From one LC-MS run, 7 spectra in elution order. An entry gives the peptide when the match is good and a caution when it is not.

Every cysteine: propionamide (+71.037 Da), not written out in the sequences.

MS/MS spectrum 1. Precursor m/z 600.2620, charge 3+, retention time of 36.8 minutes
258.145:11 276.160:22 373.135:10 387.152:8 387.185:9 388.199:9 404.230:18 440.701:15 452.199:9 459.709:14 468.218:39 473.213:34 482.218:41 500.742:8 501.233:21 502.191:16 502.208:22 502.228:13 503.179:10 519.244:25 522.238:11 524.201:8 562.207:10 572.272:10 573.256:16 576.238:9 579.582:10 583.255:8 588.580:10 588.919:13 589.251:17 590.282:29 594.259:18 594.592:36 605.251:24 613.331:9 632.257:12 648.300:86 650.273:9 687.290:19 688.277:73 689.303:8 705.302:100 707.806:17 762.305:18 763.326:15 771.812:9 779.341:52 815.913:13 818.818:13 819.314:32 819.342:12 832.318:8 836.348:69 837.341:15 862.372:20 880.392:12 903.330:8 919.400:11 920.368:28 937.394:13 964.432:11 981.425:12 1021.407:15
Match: KQEDFMTT[Dehydrated]MDANEEK
Reliability: favoured, 65%
Alternative assignments: KQEDFMT[Dehydrated]TMDANEEK [outside chance, 25%]
Localization is not certain.
Species: Homo sapiens
Peak assignments for the first candidate:
m/z 258.145: y2-H2O
m/z 276.160: y2
m/z 373.135: internal QED
m/z 387.185: y3-H2O
m/z 440.701: b7++
m/z 473.213: b8-H2O++
m/z 482.218: b8++
m/z 501.233: b4
m/z 502.208: y4-NH3
m/z 519.244: y4
m/z 572.272: y5-H2O
m/z 573.256: y5-NH3
m/z 576.238: y10++
m/z 590.282: y5
m/z 594.259: precursor-H2O+++
m/z 594.592: precursor-NH3+++
m/z 605.251: b10++
m/z 632.257: b11-NH3++
m/z 648.300: b5
m/z 687.290: y6-H2O
m/z 688.277: y6-NH3
m/z 705.302: y6
m/z 762.305: b13++
m/z 771.812: y13++
m/z 779.341: b6
m/z 819.314: y7-NH3
m/z 836.348: y7
m/z 862.372: b7-H2O
m/z 880.392: b7
m/z 919.400: y8

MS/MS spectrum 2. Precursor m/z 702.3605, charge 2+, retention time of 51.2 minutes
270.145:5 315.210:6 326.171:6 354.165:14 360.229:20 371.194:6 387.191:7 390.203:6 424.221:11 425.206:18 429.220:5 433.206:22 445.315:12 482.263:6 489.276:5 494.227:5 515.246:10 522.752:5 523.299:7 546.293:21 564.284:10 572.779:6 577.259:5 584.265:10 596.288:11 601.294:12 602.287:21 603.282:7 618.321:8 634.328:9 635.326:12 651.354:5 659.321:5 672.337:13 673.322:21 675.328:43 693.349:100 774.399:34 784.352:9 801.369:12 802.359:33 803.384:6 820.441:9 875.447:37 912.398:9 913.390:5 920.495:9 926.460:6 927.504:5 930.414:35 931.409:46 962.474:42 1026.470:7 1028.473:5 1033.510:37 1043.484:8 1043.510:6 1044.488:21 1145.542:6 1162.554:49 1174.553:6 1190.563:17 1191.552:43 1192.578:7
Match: IVFLEEASQQ[Ammonia-loss]EK
Reliability: uncertain, 40%
Alternative assignments: IVFLEEASQ[Ammonia-loss]QEK [outside chance, 30%]
Localization is not certain.
Peak assignments for the first candidate:
m/z 360.229: b3
m/z 387.191: y3
m/z 390.203: internal FLE
m/z 489.276: internal VFLE
m/z 515.246: y4
m/z 522.752: y9++
m/z 584.265: y5-H2O
m/z 596.288: y10++
m/z 602.287: y5
m/z 673.322: y6
m/z 693.349: precursor-H2O++
m/z 784.352: y7-H2O
m/z 802.359: y7
m/z 913.390: y8-H2O
m/z 931.409: y8
m/z 1026.470: y9-H2O
m/z 1044.488: y9
m/z 1174.553: y10-NH3
m/z 1191.552: y10

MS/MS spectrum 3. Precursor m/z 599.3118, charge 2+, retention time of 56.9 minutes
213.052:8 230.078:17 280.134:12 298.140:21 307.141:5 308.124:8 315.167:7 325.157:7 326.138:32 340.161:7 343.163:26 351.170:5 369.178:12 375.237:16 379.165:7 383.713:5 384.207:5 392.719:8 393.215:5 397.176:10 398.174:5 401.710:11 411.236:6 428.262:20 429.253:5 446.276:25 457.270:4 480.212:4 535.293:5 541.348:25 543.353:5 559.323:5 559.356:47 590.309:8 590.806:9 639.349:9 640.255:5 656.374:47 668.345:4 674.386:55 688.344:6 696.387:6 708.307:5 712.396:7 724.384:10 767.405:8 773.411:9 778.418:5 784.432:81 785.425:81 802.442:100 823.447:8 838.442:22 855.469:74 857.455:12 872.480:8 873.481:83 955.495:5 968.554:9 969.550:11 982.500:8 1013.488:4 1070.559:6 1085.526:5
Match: no confident match

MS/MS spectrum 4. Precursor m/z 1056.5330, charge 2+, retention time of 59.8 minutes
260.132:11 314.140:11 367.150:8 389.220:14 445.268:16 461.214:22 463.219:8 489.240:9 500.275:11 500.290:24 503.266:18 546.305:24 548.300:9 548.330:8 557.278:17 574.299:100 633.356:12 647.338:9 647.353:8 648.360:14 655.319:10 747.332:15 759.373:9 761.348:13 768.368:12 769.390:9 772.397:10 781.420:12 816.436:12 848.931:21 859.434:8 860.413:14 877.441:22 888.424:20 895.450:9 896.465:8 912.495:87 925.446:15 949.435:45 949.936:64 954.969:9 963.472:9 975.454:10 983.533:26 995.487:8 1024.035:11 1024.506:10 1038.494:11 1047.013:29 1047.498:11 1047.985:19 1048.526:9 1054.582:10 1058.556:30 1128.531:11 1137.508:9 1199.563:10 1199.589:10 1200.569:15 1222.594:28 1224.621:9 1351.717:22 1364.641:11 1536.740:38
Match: SVATGPM[Oxidation]TPQ[Deamidated]AAAPPAFPEVR
Reliability: favoured, 70%
Peak assignments:
m/z 500.290: y4
m/z 647.353: y5
m/z 761.348: b8
m/z 848.931: y16++
m/z 877.441: y17++
m/z 895.450: y8-NH3
m/z 912.495: y8
m/z 954.969: y19-NH3++
m/z 963.472: y19++
m/z 983.533: y9
m/z 1054.582: y10
m/z 1200.569: b13
m/z 1351.717: y13

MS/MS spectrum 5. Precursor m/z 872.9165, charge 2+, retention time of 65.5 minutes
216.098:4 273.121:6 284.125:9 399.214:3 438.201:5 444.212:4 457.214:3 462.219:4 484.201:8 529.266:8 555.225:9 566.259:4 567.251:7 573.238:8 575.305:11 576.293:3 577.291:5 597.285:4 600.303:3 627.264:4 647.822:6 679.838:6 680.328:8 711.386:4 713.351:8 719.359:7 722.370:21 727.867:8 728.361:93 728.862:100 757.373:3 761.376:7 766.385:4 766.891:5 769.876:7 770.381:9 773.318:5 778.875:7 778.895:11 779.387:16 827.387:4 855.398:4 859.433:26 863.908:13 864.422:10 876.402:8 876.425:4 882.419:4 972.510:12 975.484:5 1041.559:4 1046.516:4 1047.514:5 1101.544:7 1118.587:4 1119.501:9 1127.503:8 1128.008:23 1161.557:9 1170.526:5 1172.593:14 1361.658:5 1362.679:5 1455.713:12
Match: GMTPGEAEIHFLEN[Deamidated]AK
Reliability: favoured, 80%
Peak assignments:
m/z 284.125: internal PGE
m/z 444.212: y4-H2O
m/z 462.219: y4
m/z 484.201: internal PGEAE
m/z 555.225: b6-H2O
m/z 573.238: b6
m/z 575.305: y5
m/z 597.285: internal PGEAEI
m/z 679.838: y12++
m/z 719.359: y13-H2O++
m/z 722.370: y6
m/z 728.361: y13++
m/z 728.862: y13++ 13C
m/z 769.876: y14-H2O++
m/z 770.381: y14-NH3++
m/z 773.318: b8
m/z 778.875: y14++
m/z 859.433: y7
m/z 863.908: precursor-H2O++
m/z 972.510: y8
m/z 1101.544: y9
m/z 1170.526: b11
m/z 1172.593: y10
m/z 1455.713: y13

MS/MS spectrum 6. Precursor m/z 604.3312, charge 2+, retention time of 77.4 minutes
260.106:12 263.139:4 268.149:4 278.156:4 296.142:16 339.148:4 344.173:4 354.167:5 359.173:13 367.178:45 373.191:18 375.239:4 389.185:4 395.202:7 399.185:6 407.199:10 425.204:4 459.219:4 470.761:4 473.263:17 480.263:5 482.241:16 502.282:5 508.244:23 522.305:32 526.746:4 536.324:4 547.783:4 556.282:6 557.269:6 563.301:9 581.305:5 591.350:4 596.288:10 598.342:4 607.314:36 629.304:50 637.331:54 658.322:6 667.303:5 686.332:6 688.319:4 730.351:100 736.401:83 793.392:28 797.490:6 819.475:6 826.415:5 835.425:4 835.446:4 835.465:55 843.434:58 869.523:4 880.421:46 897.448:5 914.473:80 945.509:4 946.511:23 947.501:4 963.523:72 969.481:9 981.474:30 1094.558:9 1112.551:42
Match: LMQVVDFLSR
Reliability: secure, 99%
Modifications: none
Theoretical neutral mass: 1206.6431 Da
Species: Homo sapiens
Peak assignments:
m/z 359.173: internal MQV
m/z 373.191: b3
m/z 375.239: y3
m/z 473.263: y8-H2O++
m/z 522.305: y4
m/z 547.783: y9++
m/z 637.331: y5
m/z 736.401: y6
m/z 835.465: y7
m/z 945.509: y8-H2O
m/z 946.511: b8
m/z 963.523: y8
m/z 1094.558: y9

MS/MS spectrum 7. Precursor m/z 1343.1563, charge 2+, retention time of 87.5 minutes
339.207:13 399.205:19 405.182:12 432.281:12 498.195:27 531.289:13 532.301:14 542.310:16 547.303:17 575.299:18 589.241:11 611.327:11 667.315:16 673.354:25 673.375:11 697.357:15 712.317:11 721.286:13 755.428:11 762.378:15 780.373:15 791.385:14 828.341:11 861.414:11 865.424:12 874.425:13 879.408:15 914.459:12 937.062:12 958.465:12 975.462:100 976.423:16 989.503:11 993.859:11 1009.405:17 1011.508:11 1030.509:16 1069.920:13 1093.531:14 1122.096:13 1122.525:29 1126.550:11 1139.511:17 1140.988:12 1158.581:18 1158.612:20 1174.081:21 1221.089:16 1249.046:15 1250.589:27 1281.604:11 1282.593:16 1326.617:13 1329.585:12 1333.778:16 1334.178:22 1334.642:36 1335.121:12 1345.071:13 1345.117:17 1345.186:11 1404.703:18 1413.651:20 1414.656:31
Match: LMSELVSN[Deamidated]GVQIYQFPTDDDTIAK
Reliability: uncertain, 50%
Alternative assignments: LMSELVSNGVQIYQFPTDDDTIAK picked at isotope +1 [outside chance, 30%]; LMSELVSNGVQ[Deamidated]IYQFPTDDDTIAK [outside chance, 5%]
Species: Homo sapiens
Peak assignments for the first candidate:
m/z 432.281: y4
m/z 547.303: y5
m/z 673.354: b6
m/z 975.462: y9
m/z 1122.525: y10
m/z 1221.089: y22++
m/z 1250.589: y11
m/z 1334.642: precursor-NH3++
m/z 1413.651: y12
m/z 1414.656: y12 13C

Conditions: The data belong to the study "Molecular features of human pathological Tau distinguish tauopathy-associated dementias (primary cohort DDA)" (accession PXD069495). The analysed material came from Homo sapiens. Experimental condition: material: cerebral cortex; clinical group: chronic traumatic encephalopathy; extract: sarkosyl-insoluble fraction. The proteins were cleaved with trypsin. What were the spectra measured on? timsTOF Pro.